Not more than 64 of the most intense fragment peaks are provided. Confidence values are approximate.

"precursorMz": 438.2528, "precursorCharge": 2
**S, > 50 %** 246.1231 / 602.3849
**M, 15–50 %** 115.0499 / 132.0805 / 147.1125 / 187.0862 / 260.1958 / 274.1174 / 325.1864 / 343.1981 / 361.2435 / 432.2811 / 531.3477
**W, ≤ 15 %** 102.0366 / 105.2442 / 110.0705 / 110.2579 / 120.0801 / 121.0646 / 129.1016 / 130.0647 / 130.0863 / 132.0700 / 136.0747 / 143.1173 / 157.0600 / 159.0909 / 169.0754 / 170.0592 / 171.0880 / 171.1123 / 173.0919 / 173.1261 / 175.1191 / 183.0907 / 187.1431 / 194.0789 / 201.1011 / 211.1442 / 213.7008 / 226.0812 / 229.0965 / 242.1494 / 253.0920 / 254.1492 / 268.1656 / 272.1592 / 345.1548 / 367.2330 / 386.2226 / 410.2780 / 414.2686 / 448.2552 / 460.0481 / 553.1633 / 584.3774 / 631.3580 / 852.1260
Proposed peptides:
1. SWAVATLK - 99%
Mods: none
Error: -0.2 ppm
Bonds covered: 6 of 7
Measured neutral mass: 874.491 Da
Assigned peaks: y1 = 147.1125 | y2 = 260.1958 | y3 = 361.2435 | y4 = 432.2811 | y5 = 531.3477 | y6 = 602.3849 | b2 = 274.1174 | b3 = 345.1548 | y1-H2O = 129.1016 | y1-NH3 = 130.0863 | y4-H2O = 414.2686 | y6-H2O = 584.3774 | y7-NH3 2+ = 386.2226 | a2 = 246.1231 | int. AV-CO = 143.1173 | int. AV = 171.1123 | int. AT = 173.0919 | int. AVA = 242.1494 | int. VAT-H2O = 254.1492 | int. VAT = 272.1592 | int. AVAT = 343.1981 | imm. W = 159.0909

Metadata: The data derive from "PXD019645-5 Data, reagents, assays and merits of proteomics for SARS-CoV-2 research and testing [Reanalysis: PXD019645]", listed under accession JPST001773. The protein sample was treated with trypsin for digestion. Mass spectrometer: Orbitrap Fusion Lumos.